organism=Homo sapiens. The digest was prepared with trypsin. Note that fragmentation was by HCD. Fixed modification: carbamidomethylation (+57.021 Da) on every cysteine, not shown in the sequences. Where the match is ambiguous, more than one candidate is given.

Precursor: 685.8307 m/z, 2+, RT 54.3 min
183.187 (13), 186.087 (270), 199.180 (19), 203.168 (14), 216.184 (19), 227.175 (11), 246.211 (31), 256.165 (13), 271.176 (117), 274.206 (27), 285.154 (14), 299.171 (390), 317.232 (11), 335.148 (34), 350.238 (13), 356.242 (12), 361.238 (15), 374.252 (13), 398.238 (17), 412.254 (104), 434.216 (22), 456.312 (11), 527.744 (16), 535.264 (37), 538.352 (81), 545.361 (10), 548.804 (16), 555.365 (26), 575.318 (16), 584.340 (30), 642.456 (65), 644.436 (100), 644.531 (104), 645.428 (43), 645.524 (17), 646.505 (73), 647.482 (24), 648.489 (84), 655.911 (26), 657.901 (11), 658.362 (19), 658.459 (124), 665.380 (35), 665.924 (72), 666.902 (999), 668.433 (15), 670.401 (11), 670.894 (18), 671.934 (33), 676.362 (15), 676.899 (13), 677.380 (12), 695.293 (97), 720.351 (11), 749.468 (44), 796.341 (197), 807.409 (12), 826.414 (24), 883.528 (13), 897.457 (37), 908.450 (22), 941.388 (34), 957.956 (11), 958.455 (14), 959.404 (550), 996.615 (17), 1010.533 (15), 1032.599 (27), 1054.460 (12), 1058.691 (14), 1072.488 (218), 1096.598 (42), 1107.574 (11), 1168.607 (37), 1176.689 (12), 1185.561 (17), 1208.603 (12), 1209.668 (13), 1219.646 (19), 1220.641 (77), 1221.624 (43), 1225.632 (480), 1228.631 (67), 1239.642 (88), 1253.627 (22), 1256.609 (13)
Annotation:
| m/z | ion |
|---|---|
| 335.148 | y2+ |
| 434.216 | y3+ |
| 535.264 | y4+ |
| 695.293 | y5+ |
| 796.341 | y6+ |
| 959.404 | y7+ |
| 1072.488 | y8+ |
| 1185.561 | y9+ |
| 1256.609 | y10+ |
| 186.087 | b2+ |
| 299.171 | b3+ |
| 412.254 | b4+ |
| 575.318 | b5+ |
| 676.362 | b6+ |
| 941.388 | y7-H2O+ |
| 527.744 | y8-H2O++ |
| 271.176 | a3+ |
Candidate peptides: {"(+43.01)-AALIYTCTVCR": "almost certain"}
Elemental formula: C57H95N17O18S2
Precursor error: -1.0 ppm
Share of listed intensity explained: 38%
Bonds covered: 9 of 10
From protein: Zinc finger protein 706 (ZNF706, Q9Y5V0)
Position in protein: 35-45
Neutral mass: 1369.647 Da
Stretches of unproven order: C10-R11